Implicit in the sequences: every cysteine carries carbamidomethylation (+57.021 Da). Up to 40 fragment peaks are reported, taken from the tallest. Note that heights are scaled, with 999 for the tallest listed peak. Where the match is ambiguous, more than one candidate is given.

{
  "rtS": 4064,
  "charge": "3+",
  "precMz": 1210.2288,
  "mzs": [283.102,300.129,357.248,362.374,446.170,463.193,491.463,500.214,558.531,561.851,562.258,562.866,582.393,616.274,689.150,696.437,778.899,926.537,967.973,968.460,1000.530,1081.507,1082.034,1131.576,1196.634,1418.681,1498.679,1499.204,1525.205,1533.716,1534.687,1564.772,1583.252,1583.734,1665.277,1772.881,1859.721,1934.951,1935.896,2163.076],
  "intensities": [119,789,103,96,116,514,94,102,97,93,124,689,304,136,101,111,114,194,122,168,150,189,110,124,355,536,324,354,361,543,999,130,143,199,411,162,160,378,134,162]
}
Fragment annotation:
y3+ +PIK: 357.25
y5+ +PK: 582.39
y6+ +N: 696.44
y8+ +ET: 926.54
y15+: 1772.88
y16+ +Y: 1935.90
y16++: 968.46
y18+ +NI: 2163.08
y18++: 1082.03
y19++ +V: 1131.58
y25++: 1418.68
y26++ +C: 1498.68
y28++ +VA: 1583.73
y29++ +Y: 1665.28
b3+ +NGQ: 300.13
b4+ +Y: 463.19
b5+ +V: 562.26
y27-H2O++: 1525.21
b3-NH3+: 283.10
b4-NH3+: 446.17
b6-NH3+: 616.27
Ranked matches:
#1 NGQYVACGSNCGVVNIYN(deam)QDSCLQETNPKPIK [25%]
#2 NGQYVACGSNCGVVNIYNQDSCLQ(deam)ETNPKPIK [20%]
#3 NGQYVACGSNCGVVNIYNQ(deam)DSCLQETNPKPIK [20%]
#4 NGQYVACGSNCGVVNIYNQDSCLQETNPKPIK via the M+1 peak [15%]
Observed mass: 3627.665 Da

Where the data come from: The sample was prepared from Homo sapiens. Sample details: strain: NB4; material: cells; medium: RPMI-1640; method: label-free nanoLC-MS/MS, Q Exactive, Top10 HCD. Proteins were digested with trypsin. The experiment used HCD for fragmentation.